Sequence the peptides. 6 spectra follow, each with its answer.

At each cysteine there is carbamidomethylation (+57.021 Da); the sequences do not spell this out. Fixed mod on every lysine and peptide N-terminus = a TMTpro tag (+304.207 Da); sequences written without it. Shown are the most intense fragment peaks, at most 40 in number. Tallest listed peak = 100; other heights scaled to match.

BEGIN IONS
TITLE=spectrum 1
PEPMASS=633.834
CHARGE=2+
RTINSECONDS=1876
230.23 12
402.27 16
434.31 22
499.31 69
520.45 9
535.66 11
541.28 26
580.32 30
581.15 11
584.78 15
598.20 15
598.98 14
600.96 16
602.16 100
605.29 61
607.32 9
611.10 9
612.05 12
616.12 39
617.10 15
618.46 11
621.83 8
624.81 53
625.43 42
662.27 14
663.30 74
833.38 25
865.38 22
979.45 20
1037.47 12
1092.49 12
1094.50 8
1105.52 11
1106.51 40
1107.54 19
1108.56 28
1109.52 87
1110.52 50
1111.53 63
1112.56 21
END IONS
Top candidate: ETSNENLR
Posterior probability: 0.90
Next best: nothing close
Interpreted peaks:
  402.27 y3
  434.31 b1
  624.81 parent-H2O(2+)
  833.38 y7
  865.38 b5
  979.45 b6
  1092.49 b7

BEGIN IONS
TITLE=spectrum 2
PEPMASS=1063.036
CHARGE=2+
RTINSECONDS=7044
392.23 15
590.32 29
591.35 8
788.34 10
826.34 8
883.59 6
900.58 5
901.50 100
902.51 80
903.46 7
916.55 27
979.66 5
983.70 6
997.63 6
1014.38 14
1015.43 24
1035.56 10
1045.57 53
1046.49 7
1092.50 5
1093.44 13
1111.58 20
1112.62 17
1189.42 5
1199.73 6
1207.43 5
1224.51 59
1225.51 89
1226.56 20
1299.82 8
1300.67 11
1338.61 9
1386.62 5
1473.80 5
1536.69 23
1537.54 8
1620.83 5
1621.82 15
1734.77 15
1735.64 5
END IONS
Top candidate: SPTPTLPLSTSSFDEQN
Posterior probability: 0.99
Next best: nothing close
Interpreted peaks:
  392.23 b1
  590.32 b3
  591.35 b3 M+1
  788.34 b5
  826.34 y7
  883.59 b6-H2O
  901.50 b6
  1014.38 y9
  1111.58 b8
  1112.62 b8 M+1
  1207.43 y11-NH3
  1224.51 y11
  1299.82 b10
  1386.62 b11
  1473.80 b12
  1620.83 b13

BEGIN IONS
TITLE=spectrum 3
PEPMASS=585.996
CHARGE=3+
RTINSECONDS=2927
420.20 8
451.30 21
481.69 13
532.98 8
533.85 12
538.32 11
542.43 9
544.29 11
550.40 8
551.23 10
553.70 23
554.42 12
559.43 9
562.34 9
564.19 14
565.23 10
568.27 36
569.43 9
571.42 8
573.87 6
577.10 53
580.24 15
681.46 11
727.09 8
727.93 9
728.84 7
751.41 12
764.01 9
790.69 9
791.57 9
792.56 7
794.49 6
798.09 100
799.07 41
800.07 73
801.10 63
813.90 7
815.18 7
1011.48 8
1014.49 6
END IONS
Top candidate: RENEELTEK
Posterior probability: 0.90
Next best: nothing close
Interpreted peaks:
  451.30 y1
  481.69 b5(2+)
  538.32 b6(2+)
  562.34 a2 or y2-H2O
  681.46 y3
  794.49 y4

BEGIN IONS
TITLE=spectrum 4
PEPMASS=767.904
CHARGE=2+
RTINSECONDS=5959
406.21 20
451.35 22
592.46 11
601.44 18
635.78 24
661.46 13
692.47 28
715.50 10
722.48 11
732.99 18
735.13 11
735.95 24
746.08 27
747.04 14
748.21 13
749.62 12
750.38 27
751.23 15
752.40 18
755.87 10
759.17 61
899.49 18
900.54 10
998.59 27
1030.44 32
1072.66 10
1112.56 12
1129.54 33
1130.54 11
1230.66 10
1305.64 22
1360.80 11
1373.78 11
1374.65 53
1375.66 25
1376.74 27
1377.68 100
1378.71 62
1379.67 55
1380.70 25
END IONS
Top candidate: TVSCFVNFTR
Posterior probability: 0.99
Next best: nothing close
Interpreted peaks:
  406.21 b1 or y3-NH3
  592.46 b3
  752.40 b4
  759.17 parent-H2O(2+)
  899.49 b5
  900.54 b5 M+1
  998.59 b6
  1030.44 y8
  1112.56 b7
  1129.54 y9
  1130.54 y9 M+1
  1360.80 b9

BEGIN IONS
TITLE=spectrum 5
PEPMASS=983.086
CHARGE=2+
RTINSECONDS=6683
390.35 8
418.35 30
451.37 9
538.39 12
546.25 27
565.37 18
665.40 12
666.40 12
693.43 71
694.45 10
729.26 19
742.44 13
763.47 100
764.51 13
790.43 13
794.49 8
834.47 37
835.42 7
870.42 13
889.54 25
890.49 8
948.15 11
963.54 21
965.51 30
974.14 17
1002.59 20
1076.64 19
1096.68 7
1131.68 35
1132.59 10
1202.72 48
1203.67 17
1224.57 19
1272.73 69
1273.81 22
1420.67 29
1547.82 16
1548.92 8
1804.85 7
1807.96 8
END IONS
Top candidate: IFQPVIEAPGASK
Posterior probability: 0.99
Next best: nothing close
Interpreted peaks:
  390.35 a1
  418.35 b1
  451.37 y1
  538.39 y2
  565.37 b2
  665.40 a3
  666.40 y4
  693.43 b3
  694.45 b3 M+1
  763.47 y5
  764.51 y5 M+1
  790.43 b4
  834.47 y6
  835.42 y6 M+1
  889.54 b5
  890.49 b5 M+1
  963.54 y7
  974.14 parent-H2O(2+)
  1002.59 b6
  1076.64 y8
  1131.68 b7
  1132.59 b7 M+1
  1202.72 b8
  1203.67 b8 M+1
  1272.73 y10
  1273.81 y10 M+1
  1547.82 y12
  1548.92 y12 M+1

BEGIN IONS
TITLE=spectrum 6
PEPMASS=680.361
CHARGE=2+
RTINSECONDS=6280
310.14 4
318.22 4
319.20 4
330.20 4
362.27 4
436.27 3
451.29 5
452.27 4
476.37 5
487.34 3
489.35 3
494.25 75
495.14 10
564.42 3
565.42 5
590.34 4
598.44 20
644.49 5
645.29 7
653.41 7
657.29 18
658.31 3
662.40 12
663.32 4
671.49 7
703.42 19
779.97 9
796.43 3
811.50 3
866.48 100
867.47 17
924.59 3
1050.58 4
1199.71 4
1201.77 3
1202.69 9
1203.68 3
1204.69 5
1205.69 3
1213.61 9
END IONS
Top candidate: DVALYPSYQ
Posterior probability: 0.98
Next best: nothing close
Interpreted peaks:
  310.14 y2
  494.25 y4
  495.14 y4 M+1
  590.34 b3
  657.29 y5
  658.31 y5 M+1
  671.49 parent-H2O(2+)
  703.42 b4
  866.48 b5
  867.47 b5 M+1
  1050.58 b7
  1213.61 b8

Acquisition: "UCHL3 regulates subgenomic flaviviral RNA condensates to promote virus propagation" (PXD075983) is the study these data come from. The sample was sourced from Homo sapiens. Conditions of this sample: strain: HEK293; material: streptavidin pulldown of cell lysate; extract: biotinylated proteins (BASU proximity labelling, streptavidin enrichment); mixed conditions: ZIKV sfRNA-BoxB or control RNA motif, Zika virus or mock infection. Digest: trypsin. Data were collected with CID fragmentation on Q Exactive HF. Low-resolution MS/MS; allow 0.5 m/z on fragment masses.